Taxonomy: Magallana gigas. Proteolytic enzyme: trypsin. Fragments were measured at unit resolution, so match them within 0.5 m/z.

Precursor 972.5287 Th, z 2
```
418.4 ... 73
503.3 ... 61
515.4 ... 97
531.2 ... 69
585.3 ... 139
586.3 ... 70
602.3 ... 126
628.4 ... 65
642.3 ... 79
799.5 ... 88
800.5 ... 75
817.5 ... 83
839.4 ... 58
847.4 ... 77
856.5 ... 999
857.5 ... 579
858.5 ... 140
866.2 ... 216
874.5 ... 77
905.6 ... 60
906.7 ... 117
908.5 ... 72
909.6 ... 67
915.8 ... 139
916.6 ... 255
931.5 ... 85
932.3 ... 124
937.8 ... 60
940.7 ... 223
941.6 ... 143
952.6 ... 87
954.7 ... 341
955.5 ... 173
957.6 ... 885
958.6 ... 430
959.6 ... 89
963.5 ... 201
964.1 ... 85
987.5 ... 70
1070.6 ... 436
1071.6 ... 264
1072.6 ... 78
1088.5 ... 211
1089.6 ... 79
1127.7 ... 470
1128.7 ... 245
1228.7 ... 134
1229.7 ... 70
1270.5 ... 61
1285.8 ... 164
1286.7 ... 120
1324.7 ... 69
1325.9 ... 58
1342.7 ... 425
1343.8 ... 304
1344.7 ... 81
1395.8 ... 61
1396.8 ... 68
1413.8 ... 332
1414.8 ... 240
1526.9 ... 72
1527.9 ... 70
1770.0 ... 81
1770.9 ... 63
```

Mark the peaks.
515.4: y4; 628.4: y5; 856.5: y7; 957.6: y8; 1070.6: y9; 1127.7: y10; 1228.7: y11; 1285.8: y12; 1342.7: y13; 1413.8: y14; 1526.9: y15; 866.2: y17^2+; 915.8: y18^2+; 418.4: b4; 531.2: b5; 602.3: b6; 817.5: b9; 874.5: b10; 987.5: b11; 1088.5: b12; 1770.0: b18; 1324.7: y13-18; 1395.8: y14-18; 1396.8: y14-17; 906.7: y18-18^2+; 585.3: b6-17; 642.3: b7-17; 799.5: b9-18; 503.3: a5; 963.5: precursor-18^2+; 586.3: b6-17 13C; 857.5: y7 13C; 958.6: y8 13C; 1089.6: b12 13C; 1128.7: y10 13C; 1229.7: y11 13C; 1286.7: y12 13C; 1325.9: y13-18 13C; 1343.8: y13 13C; 1414.8: y14 13C; 1527.9: y15 13C; 1770.9: b18 13C

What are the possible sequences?
NVGM(ox)IAGGTGITPMLQLVR [fairly confident]

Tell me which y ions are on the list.
y4, y5, y7, y8, y9, y10, y11, y12, y13, y14, y15, y17 and y18.

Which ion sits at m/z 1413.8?
m/z 1413.8 corresponds to y14, i.e. the last 14 residues (AGGTGITPMLQLVR), charge 1+.

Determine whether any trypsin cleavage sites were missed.
No missed sites.